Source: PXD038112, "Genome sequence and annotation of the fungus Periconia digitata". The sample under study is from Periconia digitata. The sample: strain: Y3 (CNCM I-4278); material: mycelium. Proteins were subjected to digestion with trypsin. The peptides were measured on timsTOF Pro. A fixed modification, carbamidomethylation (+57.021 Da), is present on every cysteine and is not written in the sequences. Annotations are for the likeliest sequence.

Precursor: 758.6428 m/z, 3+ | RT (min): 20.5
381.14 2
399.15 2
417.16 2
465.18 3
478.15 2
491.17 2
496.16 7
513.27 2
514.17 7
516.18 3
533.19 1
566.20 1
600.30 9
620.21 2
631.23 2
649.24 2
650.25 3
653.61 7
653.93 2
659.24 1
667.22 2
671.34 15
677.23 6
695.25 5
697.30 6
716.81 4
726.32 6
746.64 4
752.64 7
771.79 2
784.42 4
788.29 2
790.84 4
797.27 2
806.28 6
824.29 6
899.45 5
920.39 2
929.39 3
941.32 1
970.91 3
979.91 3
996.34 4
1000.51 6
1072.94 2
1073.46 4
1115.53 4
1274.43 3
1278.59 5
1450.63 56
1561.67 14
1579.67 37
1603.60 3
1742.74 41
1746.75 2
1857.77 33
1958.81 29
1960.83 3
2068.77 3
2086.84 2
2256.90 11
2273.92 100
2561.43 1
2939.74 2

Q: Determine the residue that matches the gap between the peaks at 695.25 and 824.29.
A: Difference 129.04, in line with glutamate (E) (residue mass 129.04).

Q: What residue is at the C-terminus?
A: The residue is lysine (K).

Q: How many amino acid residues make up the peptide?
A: Peptide length = 21 residues.

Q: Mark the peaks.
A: b4-H2O 399.15 | b4 417.16 | y5 513.27 | b5-H2O 514.17 | y6 600.30 | y18 3+ 653.61 | y7 671.34 | b6-H2O 677.23 | b6 695.25 | y14-H2O 2+ 716.81 | precursor-H2O 3+ 752.64 | y8 784.42 | b7-H2O 806.28 | b7 824.29 | y9 899.45 | y17-H2O 2+ 920.39 | y17 2+ 929.39 | y18-H2O 2+ 970.91 | y18 2+ 979.91 | b9 996.34 | y10 1000.51 | y20 2+ 1072.94 | y11 1115.53 | b11 1274.43 | y12 1278.59 | y14 1450.63 | y15-H2O 1561.67 | y15 1579.67 | y16 1742.74 | y17 1857.77 | y18 1958.81 | precursor 2273.92

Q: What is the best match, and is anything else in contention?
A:
- EGETDYEGDYDTDIASGATHK, probability 99%